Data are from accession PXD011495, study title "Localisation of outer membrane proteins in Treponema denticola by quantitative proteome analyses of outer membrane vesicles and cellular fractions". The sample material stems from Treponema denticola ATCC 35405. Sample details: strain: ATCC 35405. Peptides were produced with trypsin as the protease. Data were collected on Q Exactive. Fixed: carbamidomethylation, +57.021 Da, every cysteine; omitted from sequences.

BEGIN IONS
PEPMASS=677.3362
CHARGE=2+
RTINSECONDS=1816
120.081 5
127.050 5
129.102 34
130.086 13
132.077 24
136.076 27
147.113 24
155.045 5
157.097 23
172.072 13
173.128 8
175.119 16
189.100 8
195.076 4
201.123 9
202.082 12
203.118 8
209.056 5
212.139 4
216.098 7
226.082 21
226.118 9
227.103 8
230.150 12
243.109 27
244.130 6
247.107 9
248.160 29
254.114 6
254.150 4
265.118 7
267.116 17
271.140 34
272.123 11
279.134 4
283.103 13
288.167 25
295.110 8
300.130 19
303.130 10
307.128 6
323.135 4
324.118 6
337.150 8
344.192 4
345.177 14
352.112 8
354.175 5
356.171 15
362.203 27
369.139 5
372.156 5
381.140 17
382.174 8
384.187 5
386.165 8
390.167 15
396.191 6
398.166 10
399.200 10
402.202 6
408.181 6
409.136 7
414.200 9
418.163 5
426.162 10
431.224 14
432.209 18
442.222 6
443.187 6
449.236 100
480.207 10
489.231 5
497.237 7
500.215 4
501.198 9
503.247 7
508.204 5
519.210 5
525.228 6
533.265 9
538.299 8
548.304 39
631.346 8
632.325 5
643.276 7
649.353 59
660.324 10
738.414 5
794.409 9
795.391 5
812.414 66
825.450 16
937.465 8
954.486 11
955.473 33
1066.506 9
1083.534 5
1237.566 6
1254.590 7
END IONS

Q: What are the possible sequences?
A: VGNQE[+14.0157]YTVSNTK, probability 0.90

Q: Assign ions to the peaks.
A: 129.102: a2; 130.086: y1-NH3; 136.076: imm(Y); 147.113: y1; 157.097: b2; 172.072: GN internal; 173.128: TV-CO internal; 201.123: TV internal; 202.082: SN internal; 216.098: NT internal; 230.150: y2-H2O; 243.109: NQ internal; 244.130: QE[+14.0157]-CO internal; 247.107: YT-H2O internal; 248.160: y2; 254.114: b3-NH3; 265.118: YT internal; 271.140: b3; 272.123: QE[+14.0157] internal; 279.134: E[+14.0157]Y-CO internal; 300.130: GNQ internal; 303.130: SNT internal; 307.128: E[+14.0157]Y internal; 344.192: y3-H2O; 345.177: y3-NH3; 362.203: y3; 382.174: b4-NH3; 386.165: NQE[+14.0157] internal; 399.200: b4; 431.224: y4-H2O; 432.209: y4-NH3; 443.187: GNQE[+14.0157] internal; 449.236: y4; 525.228: b5-NH3; 533.265: y9-H2O^2+; 548.304: y5; 631.346: y6-H2O; 632.325: y6-NH3; 649.353: y6; 794.409: y7-H2O; 795.391: y7-NH3; 812.414: y7; 937.465: y8-H2O; 955.473: y8; 1066.506: y9-NH3; 1083.534: y9; 1237.566: y11-NH3; 1254.590: y11

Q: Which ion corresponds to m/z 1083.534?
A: For m/z 1083.534, the assignment is y9: the last 9 residues (QEYTVSNTK), charge 1+.

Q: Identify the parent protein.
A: Outer membrane protein beta-barrel domain-containing protein (TDE_2673, Q73JA2), residues 203 to 214.

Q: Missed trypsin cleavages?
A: No site was missed.